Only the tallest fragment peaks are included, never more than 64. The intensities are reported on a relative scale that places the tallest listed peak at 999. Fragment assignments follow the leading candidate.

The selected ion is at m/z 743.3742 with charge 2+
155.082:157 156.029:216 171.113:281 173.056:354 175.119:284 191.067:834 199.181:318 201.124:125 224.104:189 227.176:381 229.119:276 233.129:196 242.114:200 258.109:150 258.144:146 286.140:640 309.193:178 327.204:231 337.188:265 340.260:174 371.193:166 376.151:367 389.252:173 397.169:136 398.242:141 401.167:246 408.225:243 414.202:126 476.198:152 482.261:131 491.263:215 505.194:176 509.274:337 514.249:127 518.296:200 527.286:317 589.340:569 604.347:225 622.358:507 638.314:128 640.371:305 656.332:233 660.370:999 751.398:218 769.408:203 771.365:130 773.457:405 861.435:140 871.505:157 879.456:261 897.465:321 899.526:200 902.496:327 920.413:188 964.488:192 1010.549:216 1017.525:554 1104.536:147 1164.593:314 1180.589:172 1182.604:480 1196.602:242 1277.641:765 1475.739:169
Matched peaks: 155.082 [b2], 173.056 [y2-H2O], 191.067 [y2], 224.104 [b3-H2O], 242.114 [b3], 286.140 [y3-H2O], 337.188 [b4-H2O], 371.193 [internal IEQ], 401.167 [internal DGLD], 408.225 [b5-H2O], 414.202 [internal QLDG], 476.198 [y5], 509.274 [b6-H2O], 527.286 [b6], 622.358 [b7-H2O], 640.371 [b7], 751.398 [b8-H2O], 769.408 [b8], 879.456 [b9-H2O], 897.465 [b9], 1010.549 [b10], 1164.593 [b12-H2O], 1182.604 [b12]
Proposed peptides:
1) GPSIATIEQLDGLDG (near certain)
PTMs: none; Calculated monoisotopic mass: 1484.7359 Da; Mass error: -1.3 ppm; Share of listed intensity explained: 40%; Backbone bonds with an ion: 9 of 14; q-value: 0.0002; Protein's organism: Streptomyces rimosus; Observed mass: 1484.734 Da

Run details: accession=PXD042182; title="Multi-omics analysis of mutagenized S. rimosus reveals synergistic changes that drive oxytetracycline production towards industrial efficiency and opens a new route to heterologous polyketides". Source species: Streptomyces rimosus subsp. rimosus. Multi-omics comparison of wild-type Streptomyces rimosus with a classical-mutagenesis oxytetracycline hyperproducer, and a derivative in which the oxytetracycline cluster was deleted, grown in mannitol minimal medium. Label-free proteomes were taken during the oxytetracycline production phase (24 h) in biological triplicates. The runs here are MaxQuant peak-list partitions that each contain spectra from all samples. Experimental condition: material: cells. Enzyme used for proteolysis: trypsin. These spectra were measured on Q Exactive HF. Charge deconvolution was applied to those fragments whose charge was readable.